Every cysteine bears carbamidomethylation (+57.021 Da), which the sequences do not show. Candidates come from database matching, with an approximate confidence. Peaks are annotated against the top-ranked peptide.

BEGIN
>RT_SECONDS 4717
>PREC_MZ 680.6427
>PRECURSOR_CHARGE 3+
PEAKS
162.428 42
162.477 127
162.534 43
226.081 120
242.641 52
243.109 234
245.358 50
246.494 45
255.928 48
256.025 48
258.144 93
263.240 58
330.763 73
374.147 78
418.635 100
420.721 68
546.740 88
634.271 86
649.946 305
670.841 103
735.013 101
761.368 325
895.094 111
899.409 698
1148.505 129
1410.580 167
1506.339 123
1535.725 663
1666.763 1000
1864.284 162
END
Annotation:
- 226.081: b2-NH3
- 243.109: b2
- 258.144: y2-NH3
- 374.147: b3
- 761.368: y6
- 899.409: y14++
- 1535.725: y12
- 1666.763: y13
Peptide call: NQMMFERDNIEEDLQK
Chance of being right: 90%
Modified residues: none; Elemental formula: C84H134N24O31S2; Explained intensity: 60%; Bonds covered: 4 of 15; Order taken from the database: N1-Q2, F5-I10, E11-K16

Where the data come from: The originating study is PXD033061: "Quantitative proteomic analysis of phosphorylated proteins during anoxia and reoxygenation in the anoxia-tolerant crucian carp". Source species: Carassius carassius. Experimental condition: material: brain; extract: phosphopeptides (TiO2 enrichment). Digested with trypsin. Data were collected on Q Exactive.